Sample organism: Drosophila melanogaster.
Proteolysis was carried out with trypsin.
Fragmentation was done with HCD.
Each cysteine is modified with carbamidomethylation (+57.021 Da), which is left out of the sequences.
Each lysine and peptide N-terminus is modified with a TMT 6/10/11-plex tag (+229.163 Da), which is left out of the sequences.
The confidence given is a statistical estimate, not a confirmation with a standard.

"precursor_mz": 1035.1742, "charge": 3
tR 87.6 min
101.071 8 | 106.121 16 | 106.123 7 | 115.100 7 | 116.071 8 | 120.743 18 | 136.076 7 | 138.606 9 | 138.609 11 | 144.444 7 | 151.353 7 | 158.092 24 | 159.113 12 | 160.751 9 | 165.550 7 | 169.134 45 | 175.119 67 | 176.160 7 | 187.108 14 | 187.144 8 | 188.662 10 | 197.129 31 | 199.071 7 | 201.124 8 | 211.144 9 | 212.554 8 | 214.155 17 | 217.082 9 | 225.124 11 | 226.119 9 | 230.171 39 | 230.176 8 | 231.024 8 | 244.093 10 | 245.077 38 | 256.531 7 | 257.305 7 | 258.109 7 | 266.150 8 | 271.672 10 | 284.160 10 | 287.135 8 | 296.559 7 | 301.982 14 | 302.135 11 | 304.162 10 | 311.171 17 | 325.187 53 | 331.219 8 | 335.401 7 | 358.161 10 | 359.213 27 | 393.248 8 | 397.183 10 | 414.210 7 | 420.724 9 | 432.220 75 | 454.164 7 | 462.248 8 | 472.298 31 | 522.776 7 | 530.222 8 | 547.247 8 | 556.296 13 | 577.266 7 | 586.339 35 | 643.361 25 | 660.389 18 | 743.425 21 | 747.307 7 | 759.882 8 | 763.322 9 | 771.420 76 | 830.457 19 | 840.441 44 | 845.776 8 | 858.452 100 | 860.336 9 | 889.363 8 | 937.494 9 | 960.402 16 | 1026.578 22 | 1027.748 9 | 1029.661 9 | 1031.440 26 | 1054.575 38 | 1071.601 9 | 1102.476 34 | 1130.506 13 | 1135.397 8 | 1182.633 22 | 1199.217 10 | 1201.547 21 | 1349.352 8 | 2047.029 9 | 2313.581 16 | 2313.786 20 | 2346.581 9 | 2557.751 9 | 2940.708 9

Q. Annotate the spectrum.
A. 175.12 y1+ +R; 304.16 y2+ +E; 432.22 y3+ +Q; 547.25 y4+ +D; 763.32 y6+ +SE; 359.21 b1+ +E; 472.30 b2+ +L; 586.34 b3+ +N; 643.36 b4+ +G; 771.42 b5+ +Q; 858.45 b6+ +S; 1054.58 b8+ +PV; 1182.63 b9+ +Q; 158.09 y1-NH3+; 287.14 y2-NH3+; 414.21 y3-H2O+; 530.22 y4-NH3+; 860.34 y7-NH3+; 960.40 y8-CH4SO+; 1031.44 y9-CH4SO+; 1102.48 y10-CH4SO+; 1201.55 y11-CH4SO+; 840.44 b6-H2O+; 937.49 b7-H2O+; 331.22 a1+; 743.43 a5+; 830.46 a6+; 1026.58 a8+; 266.15 internal SPV-H2O; 284.16 internal SPV; 302.14 internal SVD; 325.19 internal PVQ; 358.16 internal DEI; 101.07 Imm-Q; 230.17 cleaved tag

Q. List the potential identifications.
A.
* ELNGQSPVQLSVDEIVAAM[+15.9949]NSEDQER - near certain